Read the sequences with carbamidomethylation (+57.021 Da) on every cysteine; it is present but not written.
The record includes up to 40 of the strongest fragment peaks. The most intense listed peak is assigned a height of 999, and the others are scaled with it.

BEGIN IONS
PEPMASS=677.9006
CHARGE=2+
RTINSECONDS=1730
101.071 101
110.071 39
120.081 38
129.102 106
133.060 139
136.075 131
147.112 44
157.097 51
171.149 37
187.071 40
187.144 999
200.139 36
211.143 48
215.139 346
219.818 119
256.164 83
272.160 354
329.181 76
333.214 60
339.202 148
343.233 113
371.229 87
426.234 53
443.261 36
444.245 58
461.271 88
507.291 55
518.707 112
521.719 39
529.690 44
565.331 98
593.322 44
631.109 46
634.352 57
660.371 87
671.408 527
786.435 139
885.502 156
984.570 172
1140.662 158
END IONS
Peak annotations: [(147.112, "y1 +K"), (333.214, "y3 +SV"), (461.271, "y4 +Q"), (671.408, "y6 +PI"), (786.435, "y7 +D"), (885.502, "y8 +V"), (984.570, "y9 +V"), (1140.662, "y11 +GV"), (215.139, "b2 +TI"), (272.160, "b3 +G"), (371.229, "b4 +V"), (129.102, "y1-H2O"), (443.261, "y4-H2O"), (444.245, "y4-NH3"), (187.144, "a2"), (343.233, "a4"), (157.097, "internal GV"), (211.143, "internal PI"), (256.164, "internal GVV"), (329.181, "internal IQS"), (339.202, "internal PIQ"), (426.234, "internal PIQS"), (101.071, "imm(Q)")]
Potential peptides:
  TIGVVVDPIQSVK (0.99)
PTMs: none
Formula: C61H107N15O19
Calculated mass: 1353.7868 Da
Mass error: -0.1 ppm
Share of listed intensity explained: 78%
Cleavages seen: 9 of 12
Protein match: 26S proteasome regulatory subunit RPN11, putative (PF3D7_1368100, Q8ID28)
Protein's organism: Plasmodium falciparum
Observed mass: 1353.787 Da
Order not shown by the fragments: T1-I2, P8-I9, S11-V12

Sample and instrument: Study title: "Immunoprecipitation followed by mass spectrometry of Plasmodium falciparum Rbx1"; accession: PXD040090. The analysed material came from Plasmodium falciparum 3D7. The peptides come from proteins digested with trypsin. Instrument and fragmentation method: Q Exactive HF, HCD.